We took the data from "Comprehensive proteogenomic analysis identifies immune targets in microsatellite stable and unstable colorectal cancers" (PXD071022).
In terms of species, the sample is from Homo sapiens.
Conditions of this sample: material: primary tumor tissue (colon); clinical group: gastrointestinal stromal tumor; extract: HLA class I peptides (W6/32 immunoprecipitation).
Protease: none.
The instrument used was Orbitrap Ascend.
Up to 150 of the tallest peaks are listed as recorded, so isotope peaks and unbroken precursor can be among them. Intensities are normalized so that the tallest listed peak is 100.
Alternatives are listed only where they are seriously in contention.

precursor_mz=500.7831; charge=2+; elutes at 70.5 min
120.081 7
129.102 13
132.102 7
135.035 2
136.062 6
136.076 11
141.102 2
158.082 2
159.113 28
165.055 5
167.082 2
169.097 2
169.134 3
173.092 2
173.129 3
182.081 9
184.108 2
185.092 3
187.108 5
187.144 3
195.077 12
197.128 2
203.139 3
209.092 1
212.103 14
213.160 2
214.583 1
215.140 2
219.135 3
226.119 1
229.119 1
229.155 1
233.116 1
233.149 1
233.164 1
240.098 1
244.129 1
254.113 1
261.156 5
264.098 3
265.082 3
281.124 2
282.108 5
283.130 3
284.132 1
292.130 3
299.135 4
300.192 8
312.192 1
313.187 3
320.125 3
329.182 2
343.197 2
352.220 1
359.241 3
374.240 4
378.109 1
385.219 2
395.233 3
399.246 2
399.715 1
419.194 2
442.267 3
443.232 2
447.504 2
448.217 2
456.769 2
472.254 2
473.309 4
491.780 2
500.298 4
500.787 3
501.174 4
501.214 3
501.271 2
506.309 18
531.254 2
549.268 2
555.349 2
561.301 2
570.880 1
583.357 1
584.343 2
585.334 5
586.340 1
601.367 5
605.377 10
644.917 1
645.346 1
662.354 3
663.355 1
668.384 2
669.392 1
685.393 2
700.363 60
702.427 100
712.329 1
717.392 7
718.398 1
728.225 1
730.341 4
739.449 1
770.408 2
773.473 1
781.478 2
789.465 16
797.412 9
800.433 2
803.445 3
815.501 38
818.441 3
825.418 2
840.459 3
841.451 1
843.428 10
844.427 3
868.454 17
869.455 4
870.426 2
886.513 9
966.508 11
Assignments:
mz,ion
132.10,y1
203.14,y2
359.24,y3
506.31,y4
605.38,y5
702.43,y6
789.47,y7
395.23,y7(2+)
886.51,y8
212.10,b2
299.14,b3
399.72,b7(2+)
195.08,b2-NH3
281.12,b3-H2O
282.11,b3-NH3
184.11,a2
491.78,precursor-H2O(2+)
500.30,internal-PVFR
120.08,F immonium
Peptide: NPSPVFRAI
Estimated confidence: 99%
Other possibilities: none found
Mods: none | Elemental formula: C46H73N13O12 | Intensity explained: 34% | Cleavages seen: 8 of 8 | Observed mass: 999.552 Da
Likely also present: SVITQVLNK/2 at m/z 501.30, with b2 187.11, y2 261.16, b3 300.19, y3 374.24, y4 473.31, y5 601.37, y7 815.50